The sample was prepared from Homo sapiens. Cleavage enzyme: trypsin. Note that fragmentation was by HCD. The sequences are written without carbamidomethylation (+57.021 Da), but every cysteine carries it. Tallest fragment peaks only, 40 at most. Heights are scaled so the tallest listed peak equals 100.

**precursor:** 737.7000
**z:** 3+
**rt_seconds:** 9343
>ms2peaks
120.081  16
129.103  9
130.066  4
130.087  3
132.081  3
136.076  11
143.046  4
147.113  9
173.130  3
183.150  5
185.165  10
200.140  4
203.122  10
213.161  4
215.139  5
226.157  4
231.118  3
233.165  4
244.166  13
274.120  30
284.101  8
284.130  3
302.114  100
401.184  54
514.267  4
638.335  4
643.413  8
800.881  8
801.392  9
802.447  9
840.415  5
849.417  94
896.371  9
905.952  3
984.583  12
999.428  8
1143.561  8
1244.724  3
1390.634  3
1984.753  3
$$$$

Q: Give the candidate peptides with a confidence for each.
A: DWVIPPISCPEN[Deamidated]EKGPFPK
Confidence: 99%

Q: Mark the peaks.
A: 302.114 is b(2); 849.417 is y(15)++; 401.184 is b(3); 274.120 is a(2); 120.081 is F immonium; 244.166 is y(2); 185.165 is VI-CO internal; 802.447 is y(7); 147.113 is y(1); 129.103 is y(1)-H2O; 1143.561 is y(10); 284.101 is b(2)-H2O; 840.415 is y(15)-H2O++; 213.161 is VI internal; 514.267 is b(4); 226.157 is y(2)-H2O; 1390.634 is y(12); 130.087 is y(1)-NH3; 905.952 is y(16)++

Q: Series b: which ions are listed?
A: b2, b3 and b4.

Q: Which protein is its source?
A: Cadherin-1 (CDH1, P12830), residues 155 to 173.